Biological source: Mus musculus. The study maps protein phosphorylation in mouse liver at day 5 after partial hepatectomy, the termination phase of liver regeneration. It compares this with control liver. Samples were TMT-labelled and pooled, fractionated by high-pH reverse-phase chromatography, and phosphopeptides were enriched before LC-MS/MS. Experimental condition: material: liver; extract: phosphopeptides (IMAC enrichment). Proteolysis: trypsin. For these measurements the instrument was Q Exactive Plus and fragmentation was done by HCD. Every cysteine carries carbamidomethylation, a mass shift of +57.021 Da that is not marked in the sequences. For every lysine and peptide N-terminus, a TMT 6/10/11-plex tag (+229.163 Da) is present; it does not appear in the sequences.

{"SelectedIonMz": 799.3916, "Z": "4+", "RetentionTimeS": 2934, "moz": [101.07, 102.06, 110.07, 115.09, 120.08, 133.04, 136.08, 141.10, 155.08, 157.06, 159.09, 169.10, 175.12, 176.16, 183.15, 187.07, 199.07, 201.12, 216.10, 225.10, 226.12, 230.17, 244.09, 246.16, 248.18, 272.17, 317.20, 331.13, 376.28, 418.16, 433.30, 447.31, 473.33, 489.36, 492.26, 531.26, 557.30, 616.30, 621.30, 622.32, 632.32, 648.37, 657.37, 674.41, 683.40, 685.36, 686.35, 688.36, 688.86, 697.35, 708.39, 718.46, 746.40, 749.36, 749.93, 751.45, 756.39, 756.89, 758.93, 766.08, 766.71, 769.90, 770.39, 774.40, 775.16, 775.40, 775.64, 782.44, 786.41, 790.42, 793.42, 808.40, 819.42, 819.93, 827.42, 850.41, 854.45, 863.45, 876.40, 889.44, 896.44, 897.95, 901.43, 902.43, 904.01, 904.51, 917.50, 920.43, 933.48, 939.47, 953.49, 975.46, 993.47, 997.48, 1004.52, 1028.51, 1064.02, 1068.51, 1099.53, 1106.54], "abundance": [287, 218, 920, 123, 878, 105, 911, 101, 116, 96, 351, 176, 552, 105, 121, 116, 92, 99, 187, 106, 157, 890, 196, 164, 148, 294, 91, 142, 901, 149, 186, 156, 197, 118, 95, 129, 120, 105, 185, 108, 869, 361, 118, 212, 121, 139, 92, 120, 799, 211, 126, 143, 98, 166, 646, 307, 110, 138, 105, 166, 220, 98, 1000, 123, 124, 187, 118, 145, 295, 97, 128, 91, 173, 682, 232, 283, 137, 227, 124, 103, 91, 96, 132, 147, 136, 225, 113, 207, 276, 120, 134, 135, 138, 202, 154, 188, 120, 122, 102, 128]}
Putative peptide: GEDKEMDIYVSSQDAAFTQEM[+15.9949]VAR
Certainty: 99%
Other candidates: none in contention
Modified residues: oxidation on M21; Theoretical neutral mass: 3193.5313 Da; Precursor mass error: +1.9 ppm; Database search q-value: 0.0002; Measured neutral mass: 3193.537 Da
Fragment annotation: 175.12 y1 +R, 246.16 y2 +A, 492.26 y4 +M[+15.9949]V, 621.30 y5 +E, 749.36 y6 +Q, 850.41 y7 +T, 997.48 y8 +F, 1068.51 y9 +A, 531.26 b3 +GED, 632.32 b7++, 688.86 b8++ +I, 770.39 b9++ +Y, 819.93 b10++ +V, 863.45 b11++ +S, 1028.51 b14++ +SQD, 1064.02 b15++ +A, 1099.53 b16++ +A, 557.30 y5-CH4SO, 685.36 y6-CH4SO, 786.41 y7-CH4SO, 933.48 y8-CH4SO, 1004.52 y9-CH4SO, 854.45 b11-H2O++, 897.95 b12-H2O++, 331.13 SQD internal, 418.16 SSQD internal, 101.07 immonium Q, 102.06 immonium E, 120.08 immonium F, 136.08 immonium Y, 230.17 tag ion